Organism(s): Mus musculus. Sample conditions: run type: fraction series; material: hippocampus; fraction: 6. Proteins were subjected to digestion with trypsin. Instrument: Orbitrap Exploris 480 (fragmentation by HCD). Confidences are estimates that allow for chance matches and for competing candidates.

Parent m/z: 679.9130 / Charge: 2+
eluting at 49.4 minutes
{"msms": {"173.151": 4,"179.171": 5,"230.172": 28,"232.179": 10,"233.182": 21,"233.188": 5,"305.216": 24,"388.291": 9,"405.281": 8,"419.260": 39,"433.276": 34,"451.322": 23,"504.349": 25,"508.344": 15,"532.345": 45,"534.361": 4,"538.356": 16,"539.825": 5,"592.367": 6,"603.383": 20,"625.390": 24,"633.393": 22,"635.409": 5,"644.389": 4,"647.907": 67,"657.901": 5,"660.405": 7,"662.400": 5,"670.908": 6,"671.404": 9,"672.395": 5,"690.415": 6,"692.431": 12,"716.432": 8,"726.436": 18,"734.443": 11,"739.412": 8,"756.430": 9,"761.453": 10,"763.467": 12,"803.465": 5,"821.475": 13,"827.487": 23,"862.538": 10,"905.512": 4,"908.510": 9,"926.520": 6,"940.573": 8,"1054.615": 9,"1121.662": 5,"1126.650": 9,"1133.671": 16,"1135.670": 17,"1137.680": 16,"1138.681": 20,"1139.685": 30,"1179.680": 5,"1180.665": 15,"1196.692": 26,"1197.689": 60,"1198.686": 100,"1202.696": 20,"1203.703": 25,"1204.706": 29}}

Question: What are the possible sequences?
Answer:
1) [+304.2071]-NLTTSSK[+304.2071]: 0.99

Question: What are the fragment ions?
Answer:
451.322  y1
538.356  y2
625.390  y3
726.436  y4
827.487  y5
940.573  y6
419.260  b1
532.345  b2
633.393  b3
734.443  b4
821.475  b5
908.510  b6
716.432  b4-H2O
803.465  b5-H2O
504.349  a2
670.908  prec-H2O++
671.404  prec-NH3++
305.216  whole tag
Probable co-eluting peptide: [+304.2071]-QVAGTM[+15.9949]K[+304.2071], 2+, precursor 679.91. Ions: b3 603.383, b4 660.405, y4 756.430, b5 761.453